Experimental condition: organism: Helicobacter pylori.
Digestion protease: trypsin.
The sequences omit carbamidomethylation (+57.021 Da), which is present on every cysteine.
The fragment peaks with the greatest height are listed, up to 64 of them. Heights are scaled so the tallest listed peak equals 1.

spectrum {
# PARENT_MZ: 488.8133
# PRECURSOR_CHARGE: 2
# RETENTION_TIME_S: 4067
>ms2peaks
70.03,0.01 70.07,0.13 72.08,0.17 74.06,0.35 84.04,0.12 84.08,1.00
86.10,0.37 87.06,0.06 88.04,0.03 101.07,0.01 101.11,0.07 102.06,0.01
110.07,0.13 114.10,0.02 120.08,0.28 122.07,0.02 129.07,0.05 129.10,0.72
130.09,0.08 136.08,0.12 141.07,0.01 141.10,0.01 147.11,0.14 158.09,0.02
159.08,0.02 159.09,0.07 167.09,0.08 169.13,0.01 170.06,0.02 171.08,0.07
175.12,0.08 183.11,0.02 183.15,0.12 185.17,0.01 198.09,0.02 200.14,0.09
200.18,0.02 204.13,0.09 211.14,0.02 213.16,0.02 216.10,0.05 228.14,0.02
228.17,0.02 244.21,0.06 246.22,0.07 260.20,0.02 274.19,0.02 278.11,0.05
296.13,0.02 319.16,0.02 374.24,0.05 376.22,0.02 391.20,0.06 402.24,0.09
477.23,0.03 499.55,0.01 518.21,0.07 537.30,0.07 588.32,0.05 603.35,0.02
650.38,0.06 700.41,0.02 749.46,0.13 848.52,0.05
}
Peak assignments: 72.08 (V immonium); 84.08 (K-NH3 immonium); 86.10 (L/I immonium); 87.06 (N immonium); 101.11 (a1); 129.10 (y1-H2O); 130.09 (y1-NH3); 136.08 (Y immonium); 147.11 (y1); 200.18 (a2); 211.14 (b2-NH3); 228.17 (b2); 260.20 (y2); 374.24 (y3); 376.22 (int VLY); 391.20 (int LYN); 537.30 (y4); 650.38 (y5); 700.41 (b6-NH3); 749.46 (y6); 848.52 (y7)
First choice: KVVLYNIK - confident
Mods: none
Elemental formula: C47H81N11O11
Monoisotopic mass: 975.6117 Da
Precursor mass error: +0.4 ppm
Matched intensity: 57%
Backbone bonds with an ion: 7 of 7
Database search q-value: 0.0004
Residues the ladder does not order: none